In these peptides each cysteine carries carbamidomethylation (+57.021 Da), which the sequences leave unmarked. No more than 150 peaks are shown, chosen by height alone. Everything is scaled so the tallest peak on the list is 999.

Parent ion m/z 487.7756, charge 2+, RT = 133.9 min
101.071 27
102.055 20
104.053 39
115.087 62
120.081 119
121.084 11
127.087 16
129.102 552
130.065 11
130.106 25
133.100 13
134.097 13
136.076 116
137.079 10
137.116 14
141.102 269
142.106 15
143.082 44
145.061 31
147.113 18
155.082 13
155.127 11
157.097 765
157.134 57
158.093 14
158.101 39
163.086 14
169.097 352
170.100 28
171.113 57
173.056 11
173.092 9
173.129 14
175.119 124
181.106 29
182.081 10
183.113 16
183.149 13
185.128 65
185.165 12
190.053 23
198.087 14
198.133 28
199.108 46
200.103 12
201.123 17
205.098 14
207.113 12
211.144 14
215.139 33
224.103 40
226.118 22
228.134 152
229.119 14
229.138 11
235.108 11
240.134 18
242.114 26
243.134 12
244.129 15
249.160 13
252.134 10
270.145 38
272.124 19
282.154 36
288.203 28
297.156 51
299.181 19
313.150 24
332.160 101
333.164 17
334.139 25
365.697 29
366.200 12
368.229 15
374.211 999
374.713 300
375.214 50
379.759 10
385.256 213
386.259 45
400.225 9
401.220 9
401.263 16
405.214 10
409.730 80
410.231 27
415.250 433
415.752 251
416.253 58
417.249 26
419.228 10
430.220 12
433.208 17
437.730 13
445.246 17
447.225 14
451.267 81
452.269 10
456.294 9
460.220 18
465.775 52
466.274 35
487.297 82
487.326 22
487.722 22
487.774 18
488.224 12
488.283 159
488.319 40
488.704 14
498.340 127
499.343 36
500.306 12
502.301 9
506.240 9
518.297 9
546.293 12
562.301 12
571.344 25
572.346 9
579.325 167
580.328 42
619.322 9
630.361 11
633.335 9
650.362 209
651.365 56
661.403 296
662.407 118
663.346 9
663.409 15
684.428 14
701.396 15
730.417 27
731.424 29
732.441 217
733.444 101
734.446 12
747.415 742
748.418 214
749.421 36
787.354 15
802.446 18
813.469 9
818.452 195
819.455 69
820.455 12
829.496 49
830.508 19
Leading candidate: (carb)-LAPAQYIR (secure)
Chemical formula: C44H71N13O12
Calculated monoisotopic mass: 973.5345 Da
Bond coverage: 7 of 7
Organism: Homo sapiens
Precursor neutral mass: 973.537 Da
Residues whose order the peaks leave open: none
Peak labels:
- 101.071: imm(Q)
- 129.102: a1
- 130.106: a1 M+1
- 136.076: imm(Y)
- 137.079: imm(Y) M+1
- 141.102: internal-AP-CO
- 142.106: internal-AP-CO M+1
- 157.097: b1
- 158.093: y1-NH3
- 158.101: b1 M+1
- 169.097: internal-AP
- 170.100: internal-AP M+1
- 175.119: y1
- 200.103: internal-AQ
- 228.134: b2
- 229.138: b2 M+1
- 240.134: internal-APA
- 288.203: y2
- 297.156: internal-PAQ
- 365.697: y6-NH3^2
- 366.200: y6-NH3^2 M+1
- 374.211: y6^2
- 374.713: y6^2 M+1
- 375.214: y6^2 M+2
- 401.220: y7-NH3^2
- 405.214: internal-QYI
- 409.730: y7^2
- 410.231: y7^2 M+1
- 451.267: y3
- 452.269: y3 M+1
- 460.220: internal-PAQY
- 487.774: p^2
- 562.301: y4-NH3
- 579.325: y4
- 580.328: y4 M+1
- 633.335: y5-NH3
- 650.362: y5
- 651.365: y5 M+1
- 747.415: y6
- 748.418: y6 M+1
- 749.421: y6 M+2
- 818.452: y7
- 819.455: y7 M+1
- 820.455: y7 M+2

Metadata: Derived from Homo sapiens. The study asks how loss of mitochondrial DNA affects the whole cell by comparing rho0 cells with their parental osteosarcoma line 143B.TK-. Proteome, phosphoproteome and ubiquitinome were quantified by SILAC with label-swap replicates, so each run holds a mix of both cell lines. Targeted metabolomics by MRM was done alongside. The sample: material: cells; strain: 143B.TK- and its rho0 derivative (mixed); method: SILAC labelling, Q Exactive; silac mix: rho0 cells versus parental 143B.TK- cells. Proteins were proteolysed with trypsin. Peptides were fragmented with HCD.